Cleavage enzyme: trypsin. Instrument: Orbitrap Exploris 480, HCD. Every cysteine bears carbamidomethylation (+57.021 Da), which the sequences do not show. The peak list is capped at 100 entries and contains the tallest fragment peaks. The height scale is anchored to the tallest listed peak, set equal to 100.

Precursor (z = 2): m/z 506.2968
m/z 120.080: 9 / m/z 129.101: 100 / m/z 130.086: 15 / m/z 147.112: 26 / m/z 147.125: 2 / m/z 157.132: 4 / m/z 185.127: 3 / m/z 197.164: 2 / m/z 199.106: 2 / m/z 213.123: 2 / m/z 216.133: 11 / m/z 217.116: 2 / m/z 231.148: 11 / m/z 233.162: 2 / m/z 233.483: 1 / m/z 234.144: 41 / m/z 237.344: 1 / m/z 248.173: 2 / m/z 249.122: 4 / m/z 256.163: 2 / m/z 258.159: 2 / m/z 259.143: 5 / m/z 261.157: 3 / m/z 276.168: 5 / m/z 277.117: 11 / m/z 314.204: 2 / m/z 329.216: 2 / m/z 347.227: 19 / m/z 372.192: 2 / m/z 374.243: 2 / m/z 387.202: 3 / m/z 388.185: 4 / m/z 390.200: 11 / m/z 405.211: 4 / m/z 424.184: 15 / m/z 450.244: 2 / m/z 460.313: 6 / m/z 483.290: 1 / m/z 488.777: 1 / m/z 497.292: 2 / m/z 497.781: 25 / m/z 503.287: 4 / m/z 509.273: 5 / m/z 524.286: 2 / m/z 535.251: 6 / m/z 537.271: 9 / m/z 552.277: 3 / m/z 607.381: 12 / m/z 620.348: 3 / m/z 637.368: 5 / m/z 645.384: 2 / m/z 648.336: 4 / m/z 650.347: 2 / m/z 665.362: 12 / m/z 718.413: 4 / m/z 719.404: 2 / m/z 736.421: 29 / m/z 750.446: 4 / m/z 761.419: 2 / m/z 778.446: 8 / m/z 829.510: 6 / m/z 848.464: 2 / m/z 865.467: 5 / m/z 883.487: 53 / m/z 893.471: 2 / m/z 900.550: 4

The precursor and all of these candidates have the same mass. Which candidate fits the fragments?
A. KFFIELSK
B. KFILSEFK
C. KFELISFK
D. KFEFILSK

Best fit: D
The counts of b and y ions that match are 9 for A, 6 for B, 8 for C and 12 for D.

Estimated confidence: 99%
Matched peaks:
mz,ion
147.112,y1
234.144,y2
347.227,y3
460.313,y4
607.381,y5
736.421,y6
883.487,y7
276.168,b2
405.211,b3
552.277,b4
665.362,b5
778.446,b6
129.101,y1-18
130.086,y1-17
216.133,y2-18
217.116,y2-17
329.216,y3-18
718.413,y6-18
258.159,b2-18
259.143,b2-17
387.202,b3-18
388.185,b3-17
535.251,b4-17
648.336,b5-17
761.419,b6-17
248.173,a2
524.286,a4
637.368,a5
750.446,a6
497.292,parent-18(2+)
497.781,parent-17(2+)
233.162,internal FI-28
249.122,internal FE-28
261.157,internal FI
277.117,internal FE
314.204,internal ILS
372.192,internal EFI-18
374.243,internal FIL
390.200,internal EFI
424.184,internal FEF
503.287,internal EFIL
537.271,internal FEFI
120.080,immonium F